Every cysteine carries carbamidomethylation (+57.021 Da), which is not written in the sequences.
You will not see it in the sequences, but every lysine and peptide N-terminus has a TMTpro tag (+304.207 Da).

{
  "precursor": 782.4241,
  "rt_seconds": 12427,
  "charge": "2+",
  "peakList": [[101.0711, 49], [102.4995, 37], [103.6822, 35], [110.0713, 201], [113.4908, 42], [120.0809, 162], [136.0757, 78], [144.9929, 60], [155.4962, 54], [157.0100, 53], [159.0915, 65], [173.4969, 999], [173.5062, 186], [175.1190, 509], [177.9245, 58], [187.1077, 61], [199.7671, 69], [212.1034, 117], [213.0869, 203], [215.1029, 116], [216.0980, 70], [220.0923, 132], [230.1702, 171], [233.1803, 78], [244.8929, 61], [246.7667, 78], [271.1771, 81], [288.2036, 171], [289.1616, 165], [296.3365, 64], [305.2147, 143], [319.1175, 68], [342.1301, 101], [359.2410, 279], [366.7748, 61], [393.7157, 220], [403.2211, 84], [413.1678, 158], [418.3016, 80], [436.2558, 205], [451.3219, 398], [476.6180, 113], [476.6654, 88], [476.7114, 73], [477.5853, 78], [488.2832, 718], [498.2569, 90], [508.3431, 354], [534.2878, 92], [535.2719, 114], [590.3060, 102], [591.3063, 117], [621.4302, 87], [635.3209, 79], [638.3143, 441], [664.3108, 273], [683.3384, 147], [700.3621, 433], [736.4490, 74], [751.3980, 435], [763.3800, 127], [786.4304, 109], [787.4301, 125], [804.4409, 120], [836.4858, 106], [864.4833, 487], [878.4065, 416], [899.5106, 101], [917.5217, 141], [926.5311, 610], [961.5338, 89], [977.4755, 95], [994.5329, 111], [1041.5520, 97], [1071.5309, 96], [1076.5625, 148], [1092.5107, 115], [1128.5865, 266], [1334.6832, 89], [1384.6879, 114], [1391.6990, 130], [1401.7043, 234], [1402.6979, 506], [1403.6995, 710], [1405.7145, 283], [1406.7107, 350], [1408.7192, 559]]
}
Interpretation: MSDLIPDEALR
Probability correct: 0.99
Modified residues: only the fixed ones; Molecular formula: C61[13C]7H115N15[15N]2O22S; Monoisotopic mass: 1562.8299 Da; Precursor mass error: +2.4 ppm; Intensity explained: 35%; Protein match: E3 SUMO-protein ligase NSE2 (Nsmce2, Q91VT1); Protein positions: 222-232; Species: Mus musculus; Observed mass: 1562.834 Da; Residues whose order the peaks leave open: none
Ion assignments:
y4 488.2832
y8 926.5311
y1 175.1190
b5 864.4833
b3 638.3143
b4 751.3980
y6 700.3621
y3 359.2410
y10 1128.5865
b1 436.2558
y2 288.2036
int PDEA 413.1678
b7 1076.5625
y6-NH3 683.3384
tag ion 305.2147
a5 836.4858
int PDE 342.1301
y9 1041.5520
b6 961.5338
y2-NH3 271.1771

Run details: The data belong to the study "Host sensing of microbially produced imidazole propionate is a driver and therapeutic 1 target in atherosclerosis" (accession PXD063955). This one is from Mus musculus. The protease used was trypsin. The measurements used Orbitrap Fusion as the mass spectrometer and HCD for fragmentation.